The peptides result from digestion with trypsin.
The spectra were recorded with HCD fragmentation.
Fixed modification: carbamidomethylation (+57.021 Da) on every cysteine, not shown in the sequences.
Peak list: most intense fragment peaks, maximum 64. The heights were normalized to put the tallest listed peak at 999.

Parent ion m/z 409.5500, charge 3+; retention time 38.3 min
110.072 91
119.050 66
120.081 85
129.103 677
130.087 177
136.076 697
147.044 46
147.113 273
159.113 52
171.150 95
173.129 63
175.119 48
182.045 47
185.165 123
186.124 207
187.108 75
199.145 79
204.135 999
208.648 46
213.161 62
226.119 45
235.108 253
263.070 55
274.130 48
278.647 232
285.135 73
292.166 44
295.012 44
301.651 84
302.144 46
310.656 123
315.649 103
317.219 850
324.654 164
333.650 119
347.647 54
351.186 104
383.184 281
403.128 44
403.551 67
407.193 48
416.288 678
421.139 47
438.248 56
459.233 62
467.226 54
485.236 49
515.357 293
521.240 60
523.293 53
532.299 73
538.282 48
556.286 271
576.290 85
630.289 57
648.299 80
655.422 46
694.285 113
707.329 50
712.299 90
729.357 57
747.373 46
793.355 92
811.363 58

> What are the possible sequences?
1. YKDM(+15.99)GTVVLGK (good, 90%)

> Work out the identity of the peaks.
129.103 is y1-H2O; 130.087 is y1-NH3; 136.076 is Imm-Y; 147.113 is y1; 159.113 is y3++; 171.150 is int VV-CO; 185.165 is int VL-CO; 186.124 is y2-H2O; 187.108 is y2-NH3; 199.145 is int VV; 204.135 is y2; 208.648 is y4++; 213.161 is int VL; 263.070 is int DM(+15.99); 292.166 is b2; 317.219 is y3; 347.647 is b6-H2O++; 403.551 is p-H2O+++; 407.193 is b3; 416.288 is y4; 421.139 is int DM(+15.99)GT; 515.357 is y5; 523.293 is y10-H2O++; 532.299 is y10++; 648.299 is b6-CH4SO; 694.285 is b6-H2O; 712.299 is b6; 747.373 is b7-CH4SO; 793.355 is b7-H2O; 811.363 is b7

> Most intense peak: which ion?
Assignment for m/z 204.135: y2, i.e. the last 2 residues (GK), charge 1+.

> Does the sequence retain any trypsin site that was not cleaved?
Cleavage did not occur after K2; the total is 1.

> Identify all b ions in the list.
b2, b3, b6 and b7.

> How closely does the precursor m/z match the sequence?
Calculated m/z: 409.5532; error: -7.7 ppm.